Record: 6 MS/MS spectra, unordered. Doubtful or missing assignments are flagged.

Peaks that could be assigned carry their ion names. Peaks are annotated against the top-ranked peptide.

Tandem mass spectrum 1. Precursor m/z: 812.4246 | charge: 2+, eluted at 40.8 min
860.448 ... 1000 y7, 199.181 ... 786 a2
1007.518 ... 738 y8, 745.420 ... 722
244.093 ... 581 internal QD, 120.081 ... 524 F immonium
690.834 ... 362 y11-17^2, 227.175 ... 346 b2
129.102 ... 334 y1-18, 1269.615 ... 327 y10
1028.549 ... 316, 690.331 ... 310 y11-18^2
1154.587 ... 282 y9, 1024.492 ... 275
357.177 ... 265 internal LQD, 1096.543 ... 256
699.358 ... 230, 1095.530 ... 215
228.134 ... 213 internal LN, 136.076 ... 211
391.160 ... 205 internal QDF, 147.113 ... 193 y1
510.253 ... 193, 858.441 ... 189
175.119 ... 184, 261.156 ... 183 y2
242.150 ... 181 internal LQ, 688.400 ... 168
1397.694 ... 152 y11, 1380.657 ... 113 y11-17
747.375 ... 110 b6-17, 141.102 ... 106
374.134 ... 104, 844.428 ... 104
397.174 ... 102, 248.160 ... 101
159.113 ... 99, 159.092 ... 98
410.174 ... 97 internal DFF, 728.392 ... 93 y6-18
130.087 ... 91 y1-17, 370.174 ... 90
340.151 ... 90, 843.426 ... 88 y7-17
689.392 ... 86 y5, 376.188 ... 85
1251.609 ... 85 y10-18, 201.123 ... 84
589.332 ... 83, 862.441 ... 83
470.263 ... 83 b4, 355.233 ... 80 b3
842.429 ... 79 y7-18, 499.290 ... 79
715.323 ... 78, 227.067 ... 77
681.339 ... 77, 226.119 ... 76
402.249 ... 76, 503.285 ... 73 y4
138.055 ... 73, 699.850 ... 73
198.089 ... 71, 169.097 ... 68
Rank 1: LLQDFFNGK(+58.01)ELNK
Match confidence: 0.70
Neutral mass: 1622.835 Da

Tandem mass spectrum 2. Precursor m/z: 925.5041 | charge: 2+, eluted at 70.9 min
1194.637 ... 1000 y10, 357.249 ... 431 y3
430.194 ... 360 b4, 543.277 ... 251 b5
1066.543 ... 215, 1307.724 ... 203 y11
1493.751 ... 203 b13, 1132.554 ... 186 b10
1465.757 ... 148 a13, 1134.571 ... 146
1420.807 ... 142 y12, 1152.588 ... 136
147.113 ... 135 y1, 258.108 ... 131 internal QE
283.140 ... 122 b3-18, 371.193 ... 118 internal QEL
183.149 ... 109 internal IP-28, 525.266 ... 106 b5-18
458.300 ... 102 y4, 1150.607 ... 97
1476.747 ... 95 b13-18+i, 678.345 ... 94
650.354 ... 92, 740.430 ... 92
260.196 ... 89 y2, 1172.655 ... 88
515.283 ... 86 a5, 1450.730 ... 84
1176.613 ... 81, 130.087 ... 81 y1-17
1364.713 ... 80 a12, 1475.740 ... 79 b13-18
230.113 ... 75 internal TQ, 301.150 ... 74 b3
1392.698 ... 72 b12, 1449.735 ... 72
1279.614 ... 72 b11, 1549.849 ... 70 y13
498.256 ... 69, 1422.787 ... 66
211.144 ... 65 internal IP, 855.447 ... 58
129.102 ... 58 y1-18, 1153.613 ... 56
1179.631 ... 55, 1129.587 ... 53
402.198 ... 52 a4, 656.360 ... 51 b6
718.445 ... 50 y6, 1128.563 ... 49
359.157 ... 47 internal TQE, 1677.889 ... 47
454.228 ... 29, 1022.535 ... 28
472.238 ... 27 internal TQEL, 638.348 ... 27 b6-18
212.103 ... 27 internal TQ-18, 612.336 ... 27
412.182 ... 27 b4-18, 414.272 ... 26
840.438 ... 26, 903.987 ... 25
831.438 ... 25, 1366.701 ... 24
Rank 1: ATQELIPIEDFITPLK with a sodium ion in place of a proton (+21.982 Da); the site is not settled
Match confidence: 0.90
Source protein: Large ribosomal subunit protein mL40 (MRPL40, Q9NQ50)
Residues: 78-93
Neutral mass: 1848.994 Da

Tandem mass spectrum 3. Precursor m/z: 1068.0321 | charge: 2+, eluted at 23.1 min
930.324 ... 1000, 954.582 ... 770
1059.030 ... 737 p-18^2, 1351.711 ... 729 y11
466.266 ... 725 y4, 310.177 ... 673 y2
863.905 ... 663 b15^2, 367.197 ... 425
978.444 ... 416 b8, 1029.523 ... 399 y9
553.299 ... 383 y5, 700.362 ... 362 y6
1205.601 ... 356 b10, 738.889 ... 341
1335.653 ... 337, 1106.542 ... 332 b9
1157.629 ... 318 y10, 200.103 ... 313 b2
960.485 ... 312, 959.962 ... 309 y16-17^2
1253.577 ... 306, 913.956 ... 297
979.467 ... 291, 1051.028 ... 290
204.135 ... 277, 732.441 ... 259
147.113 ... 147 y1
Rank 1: AQQNNVEH(+57.02)KVETFSGVYK
Match confidence: 0.70
Neutral mass: 2134.050 Da

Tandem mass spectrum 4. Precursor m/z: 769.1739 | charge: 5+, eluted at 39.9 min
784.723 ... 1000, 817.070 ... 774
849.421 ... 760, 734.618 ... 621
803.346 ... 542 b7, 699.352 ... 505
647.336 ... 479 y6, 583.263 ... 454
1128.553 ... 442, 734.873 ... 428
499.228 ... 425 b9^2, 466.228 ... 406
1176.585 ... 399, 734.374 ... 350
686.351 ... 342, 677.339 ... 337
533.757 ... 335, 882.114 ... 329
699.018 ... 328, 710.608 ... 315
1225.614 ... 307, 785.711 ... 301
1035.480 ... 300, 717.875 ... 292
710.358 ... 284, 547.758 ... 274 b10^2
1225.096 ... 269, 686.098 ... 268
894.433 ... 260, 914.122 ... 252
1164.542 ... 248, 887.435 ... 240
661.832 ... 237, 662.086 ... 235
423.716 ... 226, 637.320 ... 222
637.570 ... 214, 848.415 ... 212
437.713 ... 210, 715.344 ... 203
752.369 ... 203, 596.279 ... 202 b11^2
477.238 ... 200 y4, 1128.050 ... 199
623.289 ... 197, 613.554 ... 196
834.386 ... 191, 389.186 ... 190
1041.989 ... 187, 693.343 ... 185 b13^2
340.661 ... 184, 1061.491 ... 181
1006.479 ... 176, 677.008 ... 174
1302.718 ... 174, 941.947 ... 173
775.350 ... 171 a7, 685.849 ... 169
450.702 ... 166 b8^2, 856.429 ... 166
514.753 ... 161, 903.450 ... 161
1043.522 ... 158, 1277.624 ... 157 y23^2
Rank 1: YGPQYGHPPPPPPPPEYGPHADSPVLM(+57.02)VYGLDQSK
Match confidence: 0.25
Other candidates: YGPQYGHPPPPPPPPEYGPH(+57.02)ADSPVLMVYGLDQSK (0.05)
The doubt is over which residue is modified.
Neutral mass: 3840.833 Da

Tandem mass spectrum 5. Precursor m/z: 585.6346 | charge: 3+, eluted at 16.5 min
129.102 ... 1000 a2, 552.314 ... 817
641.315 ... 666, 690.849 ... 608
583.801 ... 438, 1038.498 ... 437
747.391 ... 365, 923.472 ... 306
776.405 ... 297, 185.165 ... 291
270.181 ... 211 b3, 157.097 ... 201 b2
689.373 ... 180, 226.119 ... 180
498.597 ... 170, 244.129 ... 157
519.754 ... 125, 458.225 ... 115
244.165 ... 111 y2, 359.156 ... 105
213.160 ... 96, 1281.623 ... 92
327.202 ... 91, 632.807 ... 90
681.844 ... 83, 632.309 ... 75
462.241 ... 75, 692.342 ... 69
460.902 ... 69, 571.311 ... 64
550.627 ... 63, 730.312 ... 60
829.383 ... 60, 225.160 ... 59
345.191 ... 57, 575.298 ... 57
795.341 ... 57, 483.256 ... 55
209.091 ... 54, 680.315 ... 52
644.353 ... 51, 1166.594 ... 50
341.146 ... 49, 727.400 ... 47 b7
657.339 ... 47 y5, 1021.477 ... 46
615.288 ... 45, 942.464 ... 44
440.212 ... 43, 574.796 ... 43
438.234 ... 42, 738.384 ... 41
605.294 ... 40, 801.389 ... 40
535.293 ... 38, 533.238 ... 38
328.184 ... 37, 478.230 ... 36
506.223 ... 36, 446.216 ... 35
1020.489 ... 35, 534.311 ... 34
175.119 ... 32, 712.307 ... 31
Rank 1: GVIVDKDFSHPQM(+57.02)PK
Match confidence: 0.30
Neutral mass: 1753.882 Da

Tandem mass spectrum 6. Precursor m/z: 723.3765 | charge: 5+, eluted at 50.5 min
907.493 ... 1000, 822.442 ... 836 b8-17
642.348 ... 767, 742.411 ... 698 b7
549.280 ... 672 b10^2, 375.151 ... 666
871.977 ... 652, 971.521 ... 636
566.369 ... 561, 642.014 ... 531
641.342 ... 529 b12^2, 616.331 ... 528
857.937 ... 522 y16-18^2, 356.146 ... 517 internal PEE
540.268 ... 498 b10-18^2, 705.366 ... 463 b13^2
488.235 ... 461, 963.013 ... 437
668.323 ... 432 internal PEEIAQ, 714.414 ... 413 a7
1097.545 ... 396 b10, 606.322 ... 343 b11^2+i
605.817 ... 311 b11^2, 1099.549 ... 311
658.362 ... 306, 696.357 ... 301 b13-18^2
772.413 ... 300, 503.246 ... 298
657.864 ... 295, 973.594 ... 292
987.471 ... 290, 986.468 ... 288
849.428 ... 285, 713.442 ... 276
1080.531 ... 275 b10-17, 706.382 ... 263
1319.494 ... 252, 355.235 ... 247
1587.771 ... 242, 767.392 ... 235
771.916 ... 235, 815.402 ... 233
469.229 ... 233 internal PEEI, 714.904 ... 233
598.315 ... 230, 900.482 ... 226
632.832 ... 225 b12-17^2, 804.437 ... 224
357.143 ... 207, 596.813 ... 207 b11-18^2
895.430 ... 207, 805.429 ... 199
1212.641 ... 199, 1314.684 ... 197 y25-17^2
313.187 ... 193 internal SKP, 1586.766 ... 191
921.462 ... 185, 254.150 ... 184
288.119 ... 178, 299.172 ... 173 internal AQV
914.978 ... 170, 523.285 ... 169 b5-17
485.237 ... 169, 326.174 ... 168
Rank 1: QSKPVTTPEEIAQVATISANGDK(+57.02)EIGNIISDAMK
Match confidence: 0.10
Other candidates: QSKPVTTPEEIAQVATISANGDKEIGNIISDAM(+57.02)K (0.05); QSKPVTTPEEIAQVATISANGDKE(+57.02)IGNIISDAMK (0.05); QSKPVTTPEEIAQVATISANGDKEIGNIISD(+57.02)AMK (0.05)
The doubt is over which residue is modified.
Neutral mass: 3611.846 Da

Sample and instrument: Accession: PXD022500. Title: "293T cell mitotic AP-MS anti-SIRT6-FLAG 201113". The specimen is from Homo sapiens. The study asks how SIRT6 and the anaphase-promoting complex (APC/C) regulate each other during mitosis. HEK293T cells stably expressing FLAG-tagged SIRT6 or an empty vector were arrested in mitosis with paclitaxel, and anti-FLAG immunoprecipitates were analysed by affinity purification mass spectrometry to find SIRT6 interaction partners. Sample details: strain: HEK293T; material: cells; treatment: paclitaxel (mitotic arrest); time: mitosis; medium: DMEM with 10% fetal bovine serum; extract: anti-FLAG immunoprecipitation, in-gel digest. The digesting enzyme was trypsin. Note that the data were acquired on Q Exactive HF with HCD fragmentation.